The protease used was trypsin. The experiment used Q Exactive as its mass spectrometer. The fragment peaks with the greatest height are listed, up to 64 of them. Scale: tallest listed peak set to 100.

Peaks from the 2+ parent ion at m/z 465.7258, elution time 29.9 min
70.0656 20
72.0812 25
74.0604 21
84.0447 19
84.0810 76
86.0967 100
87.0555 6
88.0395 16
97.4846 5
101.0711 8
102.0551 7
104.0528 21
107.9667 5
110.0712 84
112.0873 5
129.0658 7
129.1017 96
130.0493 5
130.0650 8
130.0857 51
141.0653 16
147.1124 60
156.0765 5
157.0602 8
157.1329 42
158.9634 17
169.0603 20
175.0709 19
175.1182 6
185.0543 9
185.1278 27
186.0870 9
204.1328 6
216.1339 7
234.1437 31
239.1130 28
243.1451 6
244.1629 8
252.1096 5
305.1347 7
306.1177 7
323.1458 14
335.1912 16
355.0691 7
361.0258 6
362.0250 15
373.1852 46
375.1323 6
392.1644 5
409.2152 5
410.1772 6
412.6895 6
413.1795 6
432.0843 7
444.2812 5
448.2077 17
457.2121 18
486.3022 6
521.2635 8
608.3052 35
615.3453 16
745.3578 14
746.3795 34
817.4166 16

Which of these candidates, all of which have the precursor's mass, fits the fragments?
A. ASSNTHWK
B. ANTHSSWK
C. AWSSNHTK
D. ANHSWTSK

It is D, ANHSWTSK.

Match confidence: 0.99
What each peak is:
74.0604: immonium T
84.0810: immonium K-NH3
87.0555: immonium N
110.0712: immonium H
129.1017: y1-H2O
130.0857: y1-NH3
147.1124: y1
169.0603: b2-NH3
186.0870: b2
216.1339: y2-H2O
234.1437: y2
305.1347: b3-H2O
306.1177: b3-NH3
323.1458: b3
335.1912: y3
373.1852: y6++
392.1644: b4-H2O
410.1772: b4
457.2121: precursor-NH3++
521.2635: y4
608.3052: y5
745.3578: y6